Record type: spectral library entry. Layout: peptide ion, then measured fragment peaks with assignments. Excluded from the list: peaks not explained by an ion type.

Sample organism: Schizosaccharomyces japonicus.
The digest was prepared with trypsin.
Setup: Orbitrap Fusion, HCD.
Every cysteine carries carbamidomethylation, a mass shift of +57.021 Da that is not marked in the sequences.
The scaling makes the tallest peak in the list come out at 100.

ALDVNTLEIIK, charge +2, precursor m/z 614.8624
pk 147.112 6.5 "y1"
pk 157.133 50.8 "a2"
pk 185.128 23.7 "b2"
pk 260.196 9.4 "y2"
pk 300.155 49.1 "b3"
pk 458.228 13.3 "internal-NTLE"
pk 502.323 13.1 "y4"
pk 716.456 22.5 "y6"
pk 830.499 77.6 "y7"
pk 929.567 31.4 "y8"
pk 1044.592 100.0 "y9"
Confidence: confident

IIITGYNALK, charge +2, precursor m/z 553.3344
pk 136.076 4.3 "Y immonium"
pk 199.182 37.0 "a2"
pk 227.177 20.8 "b2"
pk 331.233 23.4 "y3"
pk 445.281 4.8 "y4"
pk 665.366 25.7 "y6"
pk 766.416 55.5 "y7"
pk 879.497 100.0 "y8"
Confidence: confident

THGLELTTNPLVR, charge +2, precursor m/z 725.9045
pk 239.113 42.3 "b2"
pk 296.135 19.8 "b3"
pk 538.260 11.9 "b5"
pk 651.342 17.2 "b6"
pk 675.383 37.7 "y12++"
pk 716.889 11.0 "p-H2O++"
pk 800.460 33.4 "y7"
pk 913.541 37.8 "y8"
pk 1042.594 54.0 "y9"
pk 1155.665 12.8 "y10"
pk 1212.693 100.0 "y11"
Confidence: confident

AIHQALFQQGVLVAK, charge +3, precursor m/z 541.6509
pk 101.071 9.4 "Q immonium"
pk 120.080 34.7 "F immonium"
pk 147.113 5.1 "y1"
pk 213.159 3.3 "internal-VL"
pk 218.150 17.1 "y2"
pk 266.126 3.6 "internal-HQ"
pk 270.180 6.3 "internal-GVL"
pk 276.134 9.9 "internal-FQ"
pk 317.218 13.4 "y3"
pk 322.186 7.9 "b3"
pk 337.162 3.5 "internal-HQA"
pk 369.249 5.0 "internal-GVLV"
pk 391.221 3.1 "b7++"
pk 430.302 17.7 "y4"
pk 450.246 21.8 "b4"
pk 455.254 5.0 "b8++"
pk 480.280 3.4 "y13+++"
pk 486.780 5.4 "y9-NH3++"
pk 519.279 2.9 "b9++"
pk 521.284 62.9 "b5"
pk 529.371 7.3 "y5"
pk 547.789 4.3 "b10++"
pk 586.393 73.6 "y6"
pk 606.373 10.4 "a6"
pk 617.340 8.5 "b6-NH3"
pk 634.368 100.0 "b6"
pk 697.427 38.1 "y7-NH3"
pk 714.452 46.5 "y7"
pk 753.441 8.1 "a7"
pk 781.436 33.3 "b7"
pk 825.485 40.6 "y8-NH3"
pk 842.508 14.1 "y8"
pk 909.497 10.4 "b8"
pk 972.556 3.1 "y9-NH3"
pk 989.585 4.6 "y9"
Confidence: confident